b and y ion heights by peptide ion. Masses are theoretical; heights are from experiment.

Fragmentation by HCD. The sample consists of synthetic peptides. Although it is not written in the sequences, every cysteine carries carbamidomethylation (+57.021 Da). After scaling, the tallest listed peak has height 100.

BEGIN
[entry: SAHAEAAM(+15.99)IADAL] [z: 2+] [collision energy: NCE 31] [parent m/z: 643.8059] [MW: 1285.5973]
# Peak m/z	rel_int	ion
132.102	15	y1
159.076	10	b2
203.139	30	y2
296.135	6	b3
318.166	6	y3
319.648	4	b7^2
367.172	7	b4
389.203	3	y4
393.166	100	b8^2
449.708	40	b9^2
485.227	19	b10^2
496.215	11	b5
502.287	1	y5
542.740	18	b11^2
567.252	15	b6
578.259	1	b12^2
638.289	36	b7
785.325	98	b8
898.409	21	b9
969.446	9	b10
1084.473	14	b11
1155.510	4	b12
END

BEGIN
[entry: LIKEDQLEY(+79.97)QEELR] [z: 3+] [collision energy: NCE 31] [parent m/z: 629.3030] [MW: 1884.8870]
# Peak m/z	rel_int	ion
175.119	43	y1
227.175	11	b2
288.203	46	y2
417.246	38	y3
546.288	60	y4
674.347	59	y5
727.398	52	b6
830.367	92	y12^2
840.483	10	b7
886.909	22	y13^2
917.376	100	y6
969.525	9	b8
1046.419	49	y7
1159.503	11	y8
END

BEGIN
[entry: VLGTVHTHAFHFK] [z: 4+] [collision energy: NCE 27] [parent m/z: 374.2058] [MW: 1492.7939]
# Peak m/z	rel_int	ion
147.113	17	y1
213.160	12	b2
289.658	2	y4^2
294.181	31	y2
325.176	4	y5^2
342.175	9	y8^3
375.198	9	y9^3
408.881	10	y10^3
427.888	38	y11^3
431.240	15	y3
444.230	14	y7^2
465.582	3	y12^3
512.759	59	y8^2
562.293	30	y9^2
578.309	14	y4
612.817	18	y10^2
641.328	100	y11^2
649.346	29	y5
786.405	23	y6
887.452	32	y7
1024.511	8	y8
END

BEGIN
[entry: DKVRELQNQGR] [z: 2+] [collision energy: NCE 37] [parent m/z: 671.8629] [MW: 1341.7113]
# Peak m/z	rel_int	ion
175.119	13	y1
232.140	4	y2
244.129	6	b2
343.198	5	b3
360.199	3	y3
474.242	5	y4
492.267	4	b8^2
499.299	5	b4
500.768	7	y8^2
550.302	5	y9^2
556.296	2	b9^2
584.807	1	b10^2
602.300	6	y5
614.349	100	y10^2
628.341	4	b5
715.385	13	y6
741.425	4	b6
844.427	16	y7
869.484	7	b7
983.527	17	b8
1000.528	1	y8
1111.585	2	b9
1168.607	4	b10
END

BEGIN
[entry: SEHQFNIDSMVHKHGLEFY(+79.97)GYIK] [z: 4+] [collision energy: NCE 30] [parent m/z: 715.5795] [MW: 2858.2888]
# Peak m/z	rel_int	ion
147.113	38	y1
217.082	7	b2
260.197	12	y2
354.141	34	b3
372.159	30	b6^2
428.701	12	b7^2
435.694	8	y6^2
480.282	11	y4
482.199	36	b4
486.215	11	b8^2
524.585	10	y12^3
529.731	12	b9^2
557.608	10	y13^3
601.288	10	y14^3
620.965	7	b16^3
629.268	33	b5
630.299	41	y15^3
653.797	16	y10^2
663.979	10	b17^3
668.641	15	y16^3
706.336	19	y17^3
713.314	12	b12^2
717.844	19	y11^2
723.311	21	y5
743.311	100	b6
777.362	5	b13^2
786.374	79	y12^2
793.373	12	y19^3
794.012	18	b19^3
813.019	12	b20^3
835.908	53	y13^2
836.059	6	y20^3
856.395	18	b7
867.374	12	b21^3
870.380	42	y6
881.745	14	y21^3
901.428	30	y14^2
944.944	79	y15^2
971.422	21	b8
999.422	13	y7
1002.458	72	y16^2
1058.454	14	b9
1059.000	7	y17^2
1169.528	17	y9
1189.494	6	b10
1190.514	6	b19^2
1288.563	6	b11
1306.587	18	y10
END

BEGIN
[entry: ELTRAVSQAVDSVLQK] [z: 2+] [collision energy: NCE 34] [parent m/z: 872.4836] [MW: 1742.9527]
# Peak m/z	rel_int	ion
147.113	53	y1
243.134	9	b2
275.171	47	y2
388.255	60	y3
443.243	16	b8^2
478.762	58	b9^2
487.324	12	y4
500.283	16	b4
528.296	14	b10^2
574.356	30	y5
585.809	14	b11^2
629.325	26	b12^2
670.388	37	b6
689.383	14	y6
757.420	12	b7
859.488	9	y8
885.479	28	b8
956.516	56	b9
1055.584	42	b10
1170.611	100	b11
1257.643	58	b12
1356.712	56	b13
1469.796	47	b14
1597.854	14	b15
END

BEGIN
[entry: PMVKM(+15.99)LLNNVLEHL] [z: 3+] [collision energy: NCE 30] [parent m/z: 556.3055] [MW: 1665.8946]
# Peak m/z	rel_int	ion
132.102	100	y1
229.101	23	b2
269.161	68	y2
358.695	26	b6^2
398.203	26	y3
415.237	20	b7^2
472.259	15	b8^2
511.287	59	y4
529.280	32	b9^2
610.356	24	y5
670.374	17	y11^2
716.383	19	b6
719.908	27	y12^2
724.399	30	y6
785.428	14	y13^2
829.467	17	b7
838.442	47	y7
END

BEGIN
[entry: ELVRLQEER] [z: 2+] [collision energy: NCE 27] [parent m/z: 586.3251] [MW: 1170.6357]
# Peak m/z	rel_int	ion
175.119	41	y1
243.134	9	b2
304.162	100	y2
433.204	6	y3
498.303	5	b4
521.804	40	y8^2
561.263	8	y4
611.388	2	b5
674.347	13	y5
739.446	7	b6
868.489	89	b7
997.531	30	b8
END

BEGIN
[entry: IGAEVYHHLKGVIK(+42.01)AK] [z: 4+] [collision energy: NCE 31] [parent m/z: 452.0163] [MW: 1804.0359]
# Peak m/z	rel_int	ion
147.113	41	y1
171.113	22	b2
218.150	15	y2
242.150	16	b3
388.255	43	y3
391.580	5	y10^3
393.266	8	y7^2
445.935	7	y11^3
478.958	18	y12^3
501.340	22	y4
518.337	48	y9^2
521.972	18	y13^3
545.651	35	y14^3
564.658	70	y15^3
586.867	59	y10^2
657.429	72	y6
668.398	100	y11^2
709.401	7	b13^2
717.933	80	y12^2
782.454	79	y13^2
785.524	46	y7
898.608	31	y8
907.442	7	b8
1035.667	34	y9
END

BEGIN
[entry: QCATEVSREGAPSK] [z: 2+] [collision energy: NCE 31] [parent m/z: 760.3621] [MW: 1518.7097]
# Peak m/z	rel_int	ion
147.113	13	y1
234.145	4	y2
289.096	26	b2
331.198	100	y3
360.134	13	b3
402.235	9	y4
459.256	13	y5
580.799	4	y11^2
588.299	4	y6
616.318	9	y12^2
687.309	17	b13^2
696.333	22	y13^2
744.400	9	y7
831.432	35	y8
930.500	26	y9
1059.543	22	y10
1061.468	9	b9
1118.490	4	b10
1160.591	39	y11
1189.527	52	b11
1231.628	52	y12
1391.658	9	y13
END